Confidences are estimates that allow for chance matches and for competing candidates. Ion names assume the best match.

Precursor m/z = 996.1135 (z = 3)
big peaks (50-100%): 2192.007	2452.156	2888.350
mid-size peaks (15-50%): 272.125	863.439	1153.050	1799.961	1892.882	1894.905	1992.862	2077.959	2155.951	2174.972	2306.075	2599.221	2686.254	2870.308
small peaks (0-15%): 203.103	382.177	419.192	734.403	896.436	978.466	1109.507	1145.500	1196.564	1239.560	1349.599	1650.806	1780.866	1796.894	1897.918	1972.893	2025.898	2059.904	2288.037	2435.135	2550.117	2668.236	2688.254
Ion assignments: 1145.500 y19^2, 2550.117 y21, 203.103 b2, 272.125 b3-18, 419.192 b4-18, 978.466 b9-17
Likeliest peptide: TTSFFLNSPEKEHQEM(ox)DEGSQSLEK(lac) [25%] or TTSFFLNSPEK(lac)EHQEM(ox)DEGSQSLEK [10%] or anything else [65%]
Neutral mass: 2985.319 Da

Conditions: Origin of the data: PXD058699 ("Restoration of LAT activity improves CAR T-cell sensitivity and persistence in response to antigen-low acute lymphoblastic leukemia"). Sample organism: Homo sapiens. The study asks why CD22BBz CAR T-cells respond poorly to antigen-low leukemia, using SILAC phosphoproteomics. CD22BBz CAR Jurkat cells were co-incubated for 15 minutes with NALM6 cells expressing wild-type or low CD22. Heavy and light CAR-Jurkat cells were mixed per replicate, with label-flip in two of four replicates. Protein cleavage by trypsin. Analysis was carried out on Q Exactive HF-X. Multiply charged fragments may be listed at their singly charged m/z, since the data were charge-deconvoluted.